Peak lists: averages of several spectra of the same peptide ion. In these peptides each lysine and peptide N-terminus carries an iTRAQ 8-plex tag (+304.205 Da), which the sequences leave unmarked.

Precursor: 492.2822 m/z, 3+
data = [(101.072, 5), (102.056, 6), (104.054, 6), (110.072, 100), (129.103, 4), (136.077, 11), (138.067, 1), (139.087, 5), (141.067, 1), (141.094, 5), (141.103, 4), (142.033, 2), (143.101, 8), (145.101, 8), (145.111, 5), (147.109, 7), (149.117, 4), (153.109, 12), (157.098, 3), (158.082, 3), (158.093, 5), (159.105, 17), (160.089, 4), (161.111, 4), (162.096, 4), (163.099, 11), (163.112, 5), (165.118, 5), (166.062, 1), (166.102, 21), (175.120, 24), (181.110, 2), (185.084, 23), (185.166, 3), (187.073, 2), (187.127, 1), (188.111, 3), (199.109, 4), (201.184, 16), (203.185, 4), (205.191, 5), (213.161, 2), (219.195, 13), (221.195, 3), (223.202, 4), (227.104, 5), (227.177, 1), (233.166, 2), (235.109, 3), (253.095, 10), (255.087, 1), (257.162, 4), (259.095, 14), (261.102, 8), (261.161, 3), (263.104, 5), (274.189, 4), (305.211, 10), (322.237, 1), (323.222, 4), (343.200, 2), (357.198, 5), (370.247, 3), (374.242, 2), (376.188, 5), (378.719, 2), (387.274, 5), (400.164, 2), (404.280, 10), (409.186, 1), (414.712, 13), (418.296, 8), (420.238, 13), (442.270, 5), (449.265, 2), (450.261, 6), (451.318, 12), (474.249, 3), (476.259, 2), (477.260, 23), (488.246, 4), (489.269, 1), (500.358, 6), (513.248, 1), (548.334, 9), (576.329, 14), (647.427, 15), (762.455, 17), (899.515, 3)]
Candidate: N(deam)GVHDFILVR
Match confidence: firm
Mods: deamidation on N1
Elemental formula: C60[13C]7H107N18[15N]O18
Calculated monoisotopic mass: 1473.8247 Da
Explained intensity: 51%
Bond coverage: 9 of 9
Organism: Escherichia coli
Stretches of unproven order: none
Assignments: Imm-H = 110.072, int. GV-CO = 129.103, int. GV = 157.098, y1-NH3 = 158.093, y1 = 175.120, int. LV-CO = 185.166, int. LV = 213.161, int. IL = 227.177, int. FI-CO = 233.166, int. DF-CO = 235.109, int. HD = 253.095, y2-NH3 = 257.162, int. FI = 261.161, int. DF = 263.104, y2 = 274.189, cleaved tag = 305.211, b4^2 = 357.198, y3-NH3 = 370.247, int. FIL = 374.242, int. DFI = 376.188, y3 = 387.274, int. HDF = 400.164, int. GVHD = 409.186, b5^2 = 414.712, b1 = 420.238, a2 = 449.265, y7^2 = 450.261, b2 = 477.260, b6^2 = 488.246, int. DFIL = 489.269, y4 = 500.358, int. HDFI = 513.248, a3 = 548.334, b3 = 576.329, y5 = 647.427, y6 = 762.455, y7 = 899.515

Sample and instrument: Sample species: Escherichia coli. Fragmentation type: HCD.